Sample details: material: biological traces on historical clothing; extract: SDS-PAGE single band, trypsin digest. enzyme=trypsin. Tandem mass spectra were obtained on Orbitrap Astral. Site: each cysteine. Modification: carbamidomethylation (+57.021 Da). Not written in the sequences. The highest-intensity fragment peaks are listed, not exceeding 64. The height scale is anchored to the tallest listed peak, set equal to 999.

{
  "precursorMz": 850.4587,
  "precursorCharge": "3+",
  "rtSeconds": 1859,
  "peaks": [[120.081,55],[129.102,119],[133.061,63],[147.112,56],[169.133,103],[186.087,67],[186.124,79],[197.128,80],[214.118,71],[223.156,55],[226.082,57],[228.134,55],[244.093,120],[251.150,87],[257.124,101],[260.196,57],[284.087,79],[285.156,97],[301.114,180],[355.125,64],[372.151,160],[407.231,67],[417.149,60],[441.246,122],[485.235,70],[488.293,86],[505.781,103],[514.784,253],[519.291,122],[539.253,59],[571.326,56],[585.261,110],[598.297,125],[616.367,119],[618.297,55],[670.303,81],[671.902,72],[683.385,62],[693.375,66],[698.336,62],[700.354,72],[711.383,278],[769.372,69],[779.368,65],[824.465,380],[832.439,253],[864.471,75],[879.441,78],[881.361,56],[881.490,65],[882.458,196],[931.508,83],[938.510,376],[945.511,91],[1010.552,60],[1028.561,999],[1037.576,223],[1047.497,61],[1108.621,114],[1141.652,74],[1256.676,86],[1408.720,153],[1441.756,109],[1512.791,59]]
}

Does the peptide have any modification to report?
Negative.

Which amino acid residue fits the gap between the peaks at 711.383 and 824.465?
The residue mass of leucine or isoleucine (L/I) is 113.084, which matches the gap of 113.082.

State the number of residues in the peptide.
Residue count: 25.

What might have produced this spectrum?
HLAEFLIGGVAGQDLPVSEGAEVIK, confident, 99%

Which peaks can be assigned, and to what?
120.08 is imm(F), 129.10 is y1-18, 147.11 is y1, 169.13 is internal PV-28, 186.09 is internal GQ, 197.13 is internal PV, 214.12 is internal GGV, 223.16 is a2, 228.13 is internal IGG, 244.09 is internal QD, 251.15 is b2, 257.12 is internal AGQ, 260.20 is y2, 285.16 is internal GGVA, 301.11 is internal GQD, 372.15 is internal AGQD, 441.25 is b8^2, 505.78 is y10-18^2, 514.78 is y10^2, 519.29 is b10^2, 571.33 is y11^2, 598.30 is b5, 616.37 is y6, 683.39 is a6, 693.38 is b6-18, 711.38 is b6, 824.47 is b7, 832.44 is y8, 881.49 is b8, 931.51 is y9, 938.51 is b9, 1010.55 is y10-18, 1028.56 is y10, 1037.58 is b10, 1108.62 is b11, 1141.65 is y11, 1256.68 is y12, 1408.72 is b14, 1441.76 is y14, 1512.79 is y15

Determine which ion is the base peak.
The signal at m/z 1028.561 is annotated y10: the last 10 residues (PVSEGAEVIK), charge 1+.

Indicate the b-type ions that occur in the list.
b2, b5, b6, b7, b8, b9, b10, b11 and b14.

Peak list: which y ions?
y1, y2, y6, y8, y9, y10, y11, y12, y14 and y15.